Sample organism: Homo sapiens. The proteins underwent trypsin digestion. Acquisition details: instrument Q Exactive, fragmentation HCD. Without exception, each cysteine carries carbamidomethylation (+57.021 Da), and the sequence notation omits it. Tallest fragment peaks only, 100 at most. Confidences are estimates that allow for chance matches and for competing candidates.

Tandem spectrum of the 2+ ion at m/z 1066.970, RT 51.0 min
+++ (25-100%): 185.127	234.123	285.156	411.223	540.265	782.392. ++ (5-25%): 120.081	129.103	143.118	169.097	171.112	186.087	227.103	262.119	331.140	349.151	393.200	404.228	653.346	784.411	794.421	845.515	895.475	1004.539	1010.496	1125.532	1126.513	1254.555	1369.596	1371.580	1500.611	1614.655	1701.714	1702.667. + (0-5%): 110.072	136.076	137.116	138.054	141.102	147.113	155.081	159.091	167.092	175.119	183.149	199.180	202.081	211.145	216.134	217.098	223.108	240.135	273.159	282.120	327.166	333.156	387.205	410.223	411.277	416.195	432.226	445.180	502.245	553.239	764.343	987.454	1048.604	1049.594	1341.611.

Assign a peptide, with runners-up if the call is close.
VANFSNMDEDDIELEPER[+10.0083] (very high)

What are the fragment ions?
y1 185.127; y3 411.223; y4 540.265; y5 653.346; y6 782.392; y7 895.475; y8 1010.496; y9 1125.532; y10 1254.555; y11 1369.596; y14 1701.714; b2 171.112; b3 285.156; b4 432.226; b7 764.343; a2 143.118; a4 404.228; int(AN) 186.087; int(SN) 202.081; int(EP) 227.103; int(NF-CO) 234.123; int(NF) 262.119; int(NFS-H2O) 331.140; int(ANF) 333.156; int(NFS) 349.151; imm F 120.081

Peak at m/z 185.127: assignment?
Identity of m/z 185.127: y1 - the last residue (R), charge 1+.